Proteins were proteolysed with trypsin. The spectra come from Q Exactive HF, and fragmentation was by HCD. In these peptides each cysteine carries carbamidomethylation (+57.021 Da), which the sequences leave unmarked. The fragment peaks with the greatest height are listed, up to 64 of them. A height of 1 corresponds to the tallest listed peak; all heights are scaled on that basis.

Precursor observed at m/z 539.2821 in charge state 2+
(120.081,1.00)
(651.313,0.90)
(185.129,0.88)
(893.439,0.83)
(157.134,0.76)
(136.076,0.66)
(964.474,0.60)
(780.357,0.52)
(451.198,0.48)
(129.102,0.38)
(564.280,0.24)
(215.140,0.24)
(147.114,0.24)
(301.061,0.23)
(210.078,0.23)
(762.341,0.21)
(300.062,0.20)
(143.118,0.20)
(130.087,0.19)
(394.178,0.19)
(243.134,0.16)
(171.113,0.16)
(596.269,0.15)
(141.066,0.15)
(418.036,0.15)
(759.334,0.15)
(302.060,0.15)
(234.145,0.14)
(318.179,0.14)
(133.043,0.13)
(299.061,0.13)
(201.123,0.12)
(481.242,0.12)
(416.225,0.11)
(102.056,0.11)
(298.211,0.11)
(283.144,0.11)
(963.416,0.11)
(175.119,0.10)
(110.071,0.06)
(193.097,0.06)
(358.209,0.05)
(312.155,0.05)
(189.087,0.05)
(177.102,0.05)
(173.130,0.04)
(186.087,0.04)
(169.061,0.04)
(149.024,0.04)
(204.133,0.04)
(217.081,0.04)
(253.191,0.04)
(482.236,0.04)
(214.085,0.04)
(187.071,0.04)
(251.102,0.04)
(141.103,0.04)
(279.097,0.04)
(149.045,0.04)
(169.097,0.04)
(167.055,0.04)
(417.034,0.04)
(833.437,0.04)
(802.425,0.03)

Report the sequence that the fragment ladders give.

At charge 2+, a precursor m/z of 539.2821 gives a neutral mass of 1076.550 Da.

For the y series, read from the C-terminus and start from water plus a proton (19.018):
y1 147.114: +128.096 = K
y2 234.145: +87.031 = S
y3 394.178: +160.033 = C(+57.02)
y4 451.198: +57.020 = G
y5 564.280: +113.082 = L/I
y6 651.313: +87.033 = S
y7 780.357: +129.044 = E
y8 893.439: +113.082 = L/I
y9 964.474: +71.035 = A
Whole peptide (MH+) minus the last y ion: 113.08 = L/I

The b ladder begins at 1.007 (a proton) and is read from the N-terminus:
b2 185.129: +184.122 = a gap consistent with A + L/I
b3 298.211: +113.082 = L/I

Peptide: IALESLGCSK | calculated mass: 1076.554 Da. The masses do not tell L from I, so that choice is not read from the ladders.

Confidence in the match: firm, 99%
Peak labels: 651.313 is y6 | 185.129 is b2 | 893.439 is y8 | 157.134 is a2 | 964.474 is y9 | 780.357 is y7 | 451.198 is y4 | 129.102 is y1-H2O | 564.280 is y5 | 215.140 is internal LE-CO | 147.114 is y1 | 762.341 is y7-H2O | 143.118 is internal LG-CO | 130.087 is y1-NH3 | 394.178 is y3 | 243.134 is internal LE | 171.113 is internal LG | 234.145 is y2 | 133.043 is immonium C(cam) | 201.123 is internal SL | 102.056 is immonium E | 298.211 is b3 | 189.087 is internal ES-CO | 173.130 is internal SL-CO | 217.081 is internal ES